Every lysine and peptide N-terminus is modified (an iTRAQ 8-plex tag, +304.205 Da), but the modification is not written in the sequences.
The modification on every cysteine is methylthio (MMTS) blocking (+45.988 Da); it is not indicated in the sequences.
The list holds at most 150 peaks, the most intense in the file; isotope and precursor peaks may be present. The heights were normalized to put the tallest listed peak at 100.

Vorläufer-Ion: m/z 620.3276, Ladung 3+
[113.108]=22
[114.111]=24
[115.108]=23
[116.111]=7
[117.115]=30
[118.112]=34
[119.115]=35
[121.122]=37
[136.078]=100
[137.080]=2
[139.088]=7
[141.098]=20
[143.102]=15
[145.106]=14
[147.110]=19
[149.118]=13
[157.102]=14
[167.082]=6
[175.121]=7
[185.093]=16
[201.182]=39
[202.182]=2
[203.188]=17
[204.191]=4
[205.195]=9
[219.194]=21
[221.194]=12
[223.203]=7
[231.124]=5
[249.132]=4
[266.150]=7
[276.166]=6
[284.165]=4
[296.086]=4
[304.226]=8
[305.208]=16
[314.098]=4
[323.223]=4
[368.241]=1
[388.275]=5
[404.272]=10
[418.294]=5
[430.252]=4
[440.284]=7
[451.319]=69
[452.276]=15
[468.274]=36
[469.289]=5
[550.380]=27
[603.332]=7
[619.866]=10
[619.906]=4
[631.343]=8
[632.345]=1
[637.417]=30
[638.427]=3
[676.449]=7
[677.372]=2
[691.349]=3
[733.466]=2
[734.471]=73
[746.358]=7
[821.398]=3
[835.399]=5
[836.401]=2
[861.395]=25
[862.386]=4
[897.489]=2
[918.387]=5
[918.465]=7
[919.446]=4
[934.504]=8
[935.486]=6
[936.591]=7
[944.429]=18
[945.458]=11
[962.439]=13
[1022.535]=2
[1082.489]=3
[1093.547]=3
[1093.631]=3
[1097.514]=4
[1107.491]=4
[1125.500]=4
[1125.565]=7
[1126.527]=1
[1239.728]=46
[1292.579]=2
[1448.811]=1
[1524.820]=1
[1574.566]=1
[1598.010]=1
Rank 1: YYDDTYPSVK
ID confidence: 99%
Theoretical neutral mass: 1857.9610 Da | Precursor error: -0.0 ppm | Bond coverage: 9 of 9 | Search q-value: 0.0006 | Measured neutral mass: 1857.961 Da | Residues the ladder does not order: none
Fragment matches: 451.319 = y1, 550.380 = y2, 637.417 = y3, 734.471 = y4, 468.274 = b1, 631.343 = b2, 746.358 = b3, 861.395 = b4, 962.439 = b5, 1125.500 = b6, 944.429 = b5-H2O, 1107.491 = b6-H2O, 440.284 = a1, 603.332 = a2, 1097.514 = a6, 167.082 = internal PS-H2O, 185.093 = internal PS, 136.078 = immonium Y, 113.108 = reporter, 114.111 = reporter, 115.108 = reporter, 116.111 = reporter, 117.115 = reporter, 118.112 = reporter, 119.115 = reporter, 121.122 = reporter, 137.080 = immonium Y isotope, 632.345 = b2 isotope

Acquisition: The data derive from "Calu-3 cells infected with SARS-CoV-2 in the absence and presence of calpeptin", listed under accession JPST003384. Taxonomy: Homo sapiens. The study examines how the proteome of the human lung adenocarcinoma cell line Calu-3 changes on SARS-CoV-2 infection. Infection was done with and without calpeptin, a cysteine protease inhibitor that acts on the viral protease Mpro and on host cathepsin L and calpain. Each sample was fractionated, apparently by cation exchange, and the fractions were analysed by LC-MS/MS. Sample conditions: strain: Calu-3; material: cells. Protein digestion was performed with trypsin. Measurements were performed with TripleTOF 5600 as the instrument.